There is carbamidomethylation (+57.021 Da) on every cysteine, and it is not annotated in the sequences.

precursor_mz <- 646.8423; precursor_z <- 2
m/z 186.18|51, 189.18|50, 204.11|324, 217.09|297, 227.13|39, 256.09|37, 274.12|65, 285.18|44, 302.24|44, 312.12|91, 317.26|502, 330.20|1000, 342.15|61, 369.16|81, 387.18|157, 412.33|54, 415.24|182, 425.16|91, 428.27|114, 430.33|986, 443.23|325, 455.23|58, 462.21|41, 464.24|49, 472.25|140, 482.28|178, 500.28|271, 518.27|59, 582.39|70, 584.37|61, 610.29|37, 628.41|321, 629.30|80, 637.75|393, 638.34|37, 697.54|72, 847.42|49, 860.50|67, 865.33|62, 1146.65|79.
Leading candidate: ESSEYLRPALK
Reliability: 99%
Elemental formula: C57H93N15O19
Error: -5.5 ppm
Bond coverage: 6 of 10
Residues whose order the peaks leave open: S3-E4, P8-K11
Assigned peaks:
a2: 189.18
b2: 217.09
b4-H2O: 415.24
y4: 428.27
y10^2: 582.39
y5: 584.37
precursor-H2O^2: 637.75
y6: 697.54
b7-H2O: 847.42
y7: 860.50
b7: 865.33

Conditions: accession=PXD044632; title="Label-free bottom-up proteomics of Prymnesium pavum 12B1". The biological source of the sample is Prymnesium parvum. Conditions of this sample: strain: 12B1; material: lyophilized cell pellet; extract: tryptic peptides (urea/SDS lysate). Protein digestion was performed with trypsin. Acquired on Orbitrap Fusion with CID. Fragment tolerance: 0.5 m/z.